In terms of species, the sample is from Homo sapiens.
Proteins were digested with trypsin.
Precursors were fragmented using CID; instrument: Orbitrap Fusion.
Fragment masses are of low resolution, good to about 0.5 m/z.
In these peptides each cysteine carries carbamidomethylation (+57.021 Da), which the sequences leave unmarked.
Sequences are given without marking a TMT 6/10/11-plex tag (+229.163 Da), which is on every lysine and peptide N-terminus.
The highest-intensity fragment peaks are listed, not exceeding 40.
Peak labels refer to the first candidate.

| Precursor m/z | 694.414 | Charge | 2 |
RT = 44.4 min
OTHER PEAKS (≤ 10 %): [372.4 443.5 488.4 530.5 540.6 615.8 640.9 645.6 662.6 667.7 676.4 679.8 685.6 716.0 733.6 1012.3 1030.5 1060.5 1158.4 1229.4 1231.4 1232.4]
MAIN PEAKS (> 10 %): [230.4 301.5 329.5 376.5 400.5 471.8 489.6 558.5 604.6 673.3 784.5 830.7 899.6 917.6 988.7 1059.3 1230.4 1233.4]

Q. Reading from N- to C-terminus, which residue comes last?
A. Lysine, i.e. K.

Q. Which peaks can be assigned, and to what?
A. {"376.5": "y1", "489.6": "y2", "604.6": "y3", "733.6": "y4", "830.7": "y5", "917.6": "y6", "988.7": "y7", "329.5": "b1", "400.5": "b2", "558.5": "b4", "784.5": "b6", "899.6": "b7", "540.6": "b4-H2O", "301.5": "a1", "372.4": "a2", "443.5": "a3", "471.8": "b3 or y2-H2O", "685.6": "parent-H2O^2"}

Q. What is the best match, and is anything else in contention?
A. VAASPEDIK (0.99)

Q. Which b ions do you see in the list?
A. b1, b2, b4, b6 and b7.

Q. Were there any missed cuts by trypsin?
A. None were missed.

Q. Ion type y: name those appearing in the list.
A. y1, y2, y3, y4, y5, y6 and y7.

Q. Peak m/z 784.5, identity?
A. m/z 784.5 corresponds to b6, i.e. the first 6 residues (VAASPE), charge 1+.